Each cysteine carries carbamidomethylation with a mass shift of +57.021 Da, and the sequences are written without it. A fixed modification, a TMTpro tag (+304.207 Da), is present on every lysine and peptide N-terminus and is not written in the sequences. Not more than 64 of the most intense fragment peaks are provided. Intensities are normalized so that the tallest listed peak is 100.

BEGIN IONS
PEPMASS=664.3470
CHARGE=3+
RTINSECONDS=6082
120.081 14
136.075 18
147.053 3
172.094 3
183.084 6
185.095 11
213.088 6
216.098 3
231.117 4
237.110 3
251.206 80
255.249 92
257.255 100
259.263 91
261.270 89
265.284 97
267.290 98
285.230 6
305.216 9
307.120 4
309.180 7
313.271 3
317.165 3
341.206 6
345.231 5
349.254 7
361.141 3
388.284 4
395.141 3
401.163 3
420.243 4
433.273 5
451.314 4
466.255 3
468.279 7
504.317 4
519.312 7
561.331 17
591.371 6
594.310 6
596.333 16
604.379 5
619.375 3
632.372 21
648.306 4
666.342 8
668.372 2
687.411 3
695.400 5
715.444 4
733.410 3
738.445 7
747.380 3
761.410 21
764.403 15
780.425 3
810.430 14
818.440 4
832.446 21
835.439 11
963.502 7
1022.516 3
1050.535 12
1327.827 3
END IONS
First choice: YQVDPDACFS(-18.01)AK (tentative, 40%)
Measured neutral mass: 1990.019 Da
Annotated peaks: 136.075 immonium Y, 596.333 b(2), 120.081 immonium F, 810.430 b(4), 305.216 cleaved tag, 738.445 y(4), 468.279 b(1), 591.371 y(3), 695.400 b(3), 451.314 y(1), 1022.516 b(6)

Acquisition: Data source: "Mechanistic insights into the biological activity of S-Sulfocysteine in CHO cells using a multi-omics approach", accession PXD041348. The biological source of the sample is Cricetulus griseus. The proteins had been digested by trypsin. The mass spectrometer used for acquisition was timsTOF Pro.